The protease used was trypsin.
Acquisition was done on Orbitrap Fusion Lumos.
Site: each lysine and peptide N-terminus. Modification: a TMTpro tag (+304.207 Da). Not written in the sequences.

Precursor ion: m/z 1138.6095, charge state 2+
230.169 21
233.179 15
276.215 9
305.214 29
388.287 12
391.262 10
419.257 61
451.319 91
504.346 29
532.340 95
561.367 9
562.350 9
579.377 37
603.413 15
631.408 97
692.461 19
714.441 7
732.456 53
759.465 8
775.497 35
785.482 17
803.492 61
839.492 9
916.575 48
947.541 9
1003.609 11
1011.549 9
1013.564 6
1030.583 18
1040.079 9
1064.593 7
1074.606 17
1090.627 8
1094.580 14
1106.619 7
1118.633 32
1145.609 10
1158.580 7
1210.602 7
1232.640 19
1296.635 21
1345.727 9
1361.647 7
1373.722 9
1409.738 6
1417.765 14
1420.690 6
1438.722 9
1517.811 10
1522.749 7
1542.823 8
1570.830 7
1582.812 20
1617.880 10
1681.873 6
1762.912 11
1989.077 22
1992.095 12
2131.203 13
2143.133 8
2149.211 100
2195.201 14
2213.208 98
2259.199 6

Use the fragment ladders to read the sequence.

Charge 2+ and m/z 1138.6095 put the neutral mass of the precursor at 2275.204 Da.

We read the y series from the C-terminus, starting from water plus a proton (19.018):
y1 451.319: +432.301 = K(+304.21)
y2 579.377: +128.058 = Q
y3 692.461: +113.084 = L/I
y4 839.492: +147.031 = M(+15.99)
y6 1011.549: +172.057 = a gap (could be D + G, in either order)
y7 1158.580: +147.031 = M(+15.99)
Whole peptide (MH+) minus the last y ion: 1117.63 = residues left unassigned

b ions, from the N-terminus, starting at a proton (1.007):
b1 419.257: +418.250 = N with the terminal +304.21
b2 532.340: +113.083 = L/I
b3 631.408: +99.068 = V
b4 732.456: +101.048 = T
b5 803.492: +71.036 = A
b6 916.575: +113.083 = L/I
b7 1003.609: +87.034 = S
b8 1118.633: +115.024 = D

Partial sequence: NLVTALSDM[+15.9949][172.057 Da]M[+15.9949]LQK. Mass does not tell L from I, so L stands for either.

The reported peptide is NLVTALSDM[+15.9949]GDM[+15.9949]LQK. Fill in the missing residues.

172.057: GD, 172.048 by calculation
Calculated mass 2275.205 Da; observed 2275.204 Da.

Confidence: 0.99
Identified fragments: 451.319 y1; 579.377 y2; 692.461 y3; 839.492 y4; 1011.549 y6; 1158.580 y7; 419.257 b1; 532.340 b2; 631.408 b3; 732.456 b4; 803.492 b5; 916.575 b6; 1003.609 b7; 1118.633 b8; 561.367 y2-H2O; 562.350 y2-NH3; 947.541 y6-CH4SO; 1094.580 y7-CH4SO; 1296.635 y9-CH4SO; 714.441 b4-H2O; 785.482 b5-H2O; 1373.722 b11-CH4SO; 1420.690 b11-NH3; 391.262 a1; 504.346 a2; 603.413 a3; 775.497 a5; 305.214 cleaved tag